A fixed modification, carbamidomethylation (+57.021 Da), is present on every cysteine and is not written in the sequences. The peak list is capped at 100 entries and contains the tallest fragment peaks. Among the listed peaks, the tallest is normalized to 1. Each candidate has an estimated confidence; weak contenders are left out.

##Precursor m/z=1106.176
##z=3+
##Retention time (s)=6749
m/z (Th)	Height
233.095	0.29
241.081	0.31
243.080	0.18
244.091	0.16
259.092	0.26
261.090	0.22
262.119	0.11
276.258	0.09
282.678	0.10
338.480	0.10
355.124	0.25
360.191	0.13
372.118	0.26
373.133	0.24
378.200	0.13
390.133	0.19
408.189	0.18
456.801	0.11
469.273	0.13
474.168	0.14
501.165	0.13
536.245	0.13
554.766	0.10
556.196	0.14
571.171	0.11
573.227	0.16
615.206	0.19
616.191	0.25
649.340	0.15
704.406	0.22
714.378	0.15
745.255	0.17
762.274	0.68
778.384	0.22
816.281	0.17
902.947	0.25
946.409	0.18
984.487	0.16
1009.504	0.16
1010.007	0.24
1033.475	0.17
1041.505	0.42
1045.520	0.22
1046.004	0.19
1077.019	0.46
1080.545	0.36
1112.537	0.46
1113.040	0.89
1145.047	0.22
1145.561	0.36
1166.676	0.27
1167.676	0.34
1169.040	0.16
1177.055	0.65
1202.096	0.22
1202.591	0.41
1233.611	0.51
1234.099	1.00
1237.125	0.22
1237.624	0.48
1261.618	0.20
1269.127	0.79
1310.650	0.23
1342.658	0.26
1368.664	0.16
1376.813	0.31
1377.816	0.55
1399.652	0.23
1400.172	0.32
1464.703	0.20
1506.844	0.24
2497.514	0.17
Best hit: EMEENFALEAANYQDTIGRLQDEIQNM[Oxidation]K (secure, 99%)
Mods: oxidation on M27; Formula: C139H218N38O52S2; Intensity explained: 56%; Protein's organism: Mus musculus; Residues the ladder does not order: E1-M2, Q14-D22, N26-K28
Peaks accounted for: a2 at 233.095 | b2-H2O at 243.080 | b2 at 261.090 | int EEN-H2O at 355.124 | b3-H2O at 372.118 | int EEN at 373.133 | b3 at 390.133 | y3 at 408.189 | b4-H2O at 501.165 | y4 at 536.245 | b5-H2O at 615.206 | b5-NH3 at 616.191 | y5 at 649.340 | y6-CH4SO at 714.378 | b6-H2O at 762.274 | y6 at 778.384 | y15 2+ at 902.947 | b8-H2O at 946.409 | y16 2+ at 984.487 | y17-CH4SO 2+ at 1009.504 | y17-CH4SO 2+ 13C at 1010.007 | y17 2+ at 1041.505 | y18 2+ at 1077.019 | y19-CH4SO 2+ at 1080.545 | y19 2+ at 1112.537 | y19 2+ 13C at 1113.040 | y20 2+ at 1177.055 | y21 2+ at 1233.611 | y22-CH4SO 2+ at 1237.125 | y22-CH4SO 2+ 13C at 1237.624 | y22 2+ at 1269.127 | y23-CH4SO 2+ at 1310.650 | y23 2+ at 1342.658 | y24 2+ at 1399.652

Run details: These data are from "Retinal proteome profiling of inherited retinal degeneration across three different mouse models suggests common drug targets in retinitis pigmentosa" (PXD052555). The origin of the sample is Mus musculus. Experimental condition: material: retina; genotype: Pde6b rd10 homozygous; health: retinitis pigmentosa model; time: postnatal day 38; setting: dark rearing to postnatal day 28, then cyclic light rearing for 9 days; sex: male. Proteins were digested with trypsin. The spectra come from Q Exactive, and fragmentation was by HCD.